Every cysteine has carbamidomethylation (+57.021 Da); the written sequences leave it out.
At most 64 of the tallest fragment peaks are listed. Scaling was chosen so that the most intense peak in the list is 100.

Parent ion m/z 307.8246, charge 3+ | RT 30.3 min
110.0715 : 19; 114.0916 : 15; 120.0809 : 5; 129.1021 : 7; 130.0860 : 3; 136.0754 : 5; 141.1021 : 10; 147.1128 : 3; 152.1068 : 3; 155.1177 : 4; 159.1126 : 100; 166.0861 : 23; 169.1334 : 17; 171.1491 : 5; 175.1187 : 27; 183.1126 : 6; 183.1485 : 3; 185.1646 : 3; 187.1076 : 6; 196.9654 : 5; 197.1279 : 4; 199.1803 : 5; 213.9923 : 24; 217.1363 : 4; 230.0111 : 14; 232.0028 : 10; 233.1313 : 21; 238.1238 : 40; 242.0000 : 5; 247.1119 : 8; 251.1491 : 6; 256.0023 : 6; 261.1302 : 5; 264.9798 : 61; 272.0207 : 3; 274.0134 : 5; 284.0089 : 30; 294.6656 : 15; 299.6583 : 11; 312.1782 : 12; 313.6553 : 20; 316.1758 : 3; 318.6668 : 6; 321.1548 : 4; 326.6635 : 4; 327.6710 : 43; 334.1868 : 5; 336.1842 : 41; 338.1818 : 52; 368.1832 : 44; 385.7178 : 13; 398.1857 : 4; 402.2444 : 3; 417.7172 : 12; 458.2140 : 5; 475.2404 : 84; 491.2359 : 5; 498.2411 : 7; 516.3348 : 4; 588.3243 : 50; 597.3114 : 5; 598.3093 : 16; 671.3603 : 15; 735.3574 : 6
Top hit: SVM(ox)LHYR - 0.99
Chemical formula: C40H64N12O11S
Calculated mass: 920.4538 Da
Precursor error: -2.0 ppm
Cleavages seen: 6 of 6
Source protein: Seipin (BSCL2, Q96G97)
Position in protein: 146-152
Species: Homo sapiens
Neutral mass: 920.452 Da
Peak annotations:
m/z 110.07: immonium H
m/z 136.08: immonium Y
m/z 159.11: a2+
m/z 175.12: y1+
m/z 187.11: b2+
m/z 238.12: y3++
m/z 247.11: VM(ox) internal
m/z 251.15: LH internal
m/z 294.67: y4++
m/z 321.15: y2-NH3+
m/z 336.18: y5-CH4SO++
m/z 338.18: y2+
m/z 368.18: y5++
m/z 385.72: y6-CH4SO++
m/z 398.19: M(ox)LH internal
m/z 417.72: y6++
m/z 458.21: y3-NH3+
m/z 475.24: y3+
m/z 588.32: y4+
m/z 671.36: y5-CH4SO+
m/z 735.36: y5+

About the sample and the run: The material is from Homo sapiens. Proteolytic enzyme: trypsin. These are HCD spectra.